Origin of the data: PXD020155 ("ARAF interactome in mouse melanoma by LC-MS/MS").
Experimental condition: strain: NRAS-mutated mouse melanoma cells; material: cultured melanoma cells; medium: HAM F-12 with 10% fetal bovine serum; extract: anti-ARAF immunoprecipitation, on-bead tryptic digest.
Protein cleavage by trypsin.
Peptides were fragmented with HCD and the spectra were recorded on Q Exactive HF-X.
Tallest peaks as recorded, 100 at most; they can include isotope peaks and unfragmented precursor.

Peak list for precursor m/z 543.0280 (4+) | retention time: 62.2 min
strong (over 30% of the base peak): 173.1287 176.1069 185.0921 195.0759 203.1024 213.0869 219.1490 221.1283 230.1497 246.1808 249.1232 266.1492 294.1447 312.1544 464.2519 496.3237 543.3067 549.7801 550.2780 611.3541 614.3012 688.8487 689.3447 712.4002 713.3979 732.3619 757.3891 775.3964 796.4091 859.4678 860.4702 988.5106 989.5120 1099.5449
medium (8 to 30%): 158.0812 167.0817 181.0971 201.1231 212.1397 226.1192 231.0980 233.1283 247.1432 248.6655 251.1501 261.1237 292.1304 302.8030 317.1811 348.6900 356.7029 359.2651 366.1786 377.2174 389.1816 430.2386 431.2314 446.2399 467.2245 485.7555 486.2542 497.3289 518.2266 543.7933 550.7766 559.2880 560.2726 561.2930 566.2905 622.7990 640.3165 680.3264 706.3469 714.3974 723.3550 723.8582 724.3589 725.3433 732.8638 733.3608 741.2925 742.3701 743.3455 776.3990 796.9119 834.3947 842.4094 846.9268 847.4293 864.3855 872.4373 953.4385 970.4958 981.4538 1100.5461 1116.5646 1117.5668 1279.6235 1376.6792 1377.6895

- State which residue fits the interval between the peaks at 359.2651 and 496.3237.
  Between the peaks lies a gap of 137.0586, matching histidine (H), for which the residue mass is 137.0589.

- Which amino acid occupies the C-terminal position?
  K (lysine).

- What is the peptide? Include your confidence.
  ETVFTKSPYQEFTDHLVK
Estimated confidence: 0.99

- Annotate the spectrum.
  167.0817  int. SP-H2O
173.1287  int. TV-CO
185.0921  int. SP
201.1231  int. TV
203.1024  a2
212.1397  int. TK-H2O
213.0869  b2-H2O
219.1490  int. VF-CO
221.1283  int. FT-CO
230.1497  int. TK
231.0980  b2
233.1283  int. PY-CO
246.1808  y2
247.1432  int. VF
248.6655  y4 2+
249.1232  int. FT
251.1501  int. HL
261.1237  int. PY
292.1304  int. YQ
312.1544  b3-H2O
317.1811  int. TKS
356.7029  y6 2+
359.2651  y3
366.1786  int. DHL
377.2174  int. FTK
389.1816  int. PYQ
430.2386  y7 2+
464.2519  int. FTKS
467.2245  int. TDHL
485.7555  y8-H2O 2+
486.2542  y8-H2O 2+ isotope
496.3237  y4
497.3289  y4 isotope
518.2266  int. PYQE
549.7801  y9-H2O 2+
550.2780  y9-NH3 2+
550.7766  y9-NH3 2+ isotope
560.2726  b5-H2O
611.3541  y5
640.3165  y10 2+
680.3264  y11-NH3 2+
688.8487  y11 2+
689.3447  y11 2+ isotope
712.4002  y6
713.3979  y6 isotope
714.3974  y6 2nd isotope
723.3550  y12-H2O 2+
723.8582  y12-NH3 2+
724.3589  y12-NH3 2+ isotope
732.3619  y12 2+
732.8638  y12 2+ isotope
733.3608  y12 2+ 2nd isotope
775.3964  b7-H2O
776.3990  b7-H2O isotope
796.4091  y13 2+
796.9119  y13 2+ isotope
846.9268  y14 2+
847.4293  y14 2+ isotope
859.4678  y7
860.4702  y7 isotope
970.4958  y8-H2O
988.5106  y8
989.5120  y8 isotope
1099.5449  y9-NH3
1100.5461  y9-NH3 isotope
1116.5646  y9
1117.5668  y9 isotope
1279.6235  y10
1376.6792  y11
1377.6895  y11 isotope

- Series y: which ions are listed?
  y2, y3, y4, y5, y6, y7, y8, y9, y10, y11, y12, y13 and y14.

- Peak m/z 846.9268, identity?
  m/z 846.9268 is due to y14 2+, that is, the last 14 residues (TKSPYQEFTDHLVK), charge 2+.

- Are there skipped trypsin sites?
  1 missed: after K6.